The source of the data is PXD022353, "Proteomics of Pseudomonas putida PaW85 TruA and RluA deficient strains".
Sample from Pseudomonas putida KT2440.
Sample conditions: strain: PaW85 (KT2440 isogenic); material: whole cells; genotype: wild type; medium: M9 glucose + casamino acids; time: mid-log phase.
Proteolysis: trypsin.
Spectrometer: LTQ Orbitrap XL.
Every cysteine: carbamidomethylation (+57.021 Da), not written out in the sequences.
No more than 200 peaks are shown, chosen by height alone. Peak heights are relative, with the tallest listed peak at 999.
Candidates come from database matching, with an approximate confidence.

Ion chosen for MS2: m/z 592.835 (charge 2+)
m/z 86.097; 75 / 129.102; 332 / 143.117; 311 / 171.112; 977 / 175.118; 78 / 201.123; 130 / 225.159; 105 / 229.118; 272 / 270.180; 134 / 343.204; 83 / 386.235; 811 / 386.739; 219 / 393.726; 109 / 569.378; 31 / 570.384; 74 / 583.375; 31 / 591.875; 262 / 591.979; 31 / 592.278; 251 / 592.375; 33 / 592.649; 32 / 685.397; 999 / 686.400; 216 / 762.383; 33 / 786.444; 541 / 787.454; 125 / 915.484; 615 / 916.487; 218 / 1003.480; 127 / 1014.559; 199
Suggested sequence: VAVETPVNLSR (confidence 99%)
Modifications: none | Chemical formula: C51H89N15O17 | Theoretical neutral mass: 1183.6561 Da | Matched intensity: 68% | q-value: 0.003 | From protein: Chaperone protein DnaJ (dnaJ, Q88DU3) | Residues: 328-338 | Organism: Pseudomonas putida | Observed mass: 1183.655 Da | Order not fixed by the main ion series: V1-A2, P6-S10
Interpreted peaks:
175.118,y1 +R
685.397,y6
343.204,y6^2
786.444,y7 +T
393.726,y7^2
915.484,y8 +E
1014.559,y9 +V
171.112,b2 +VA
270.180,b3 +V
143.117,a2
201.123,internal LS
229.118,internal VE
86.097,L/I immonium
686.400,y6 13C
787.454,y7 13C
916.487,y8 13C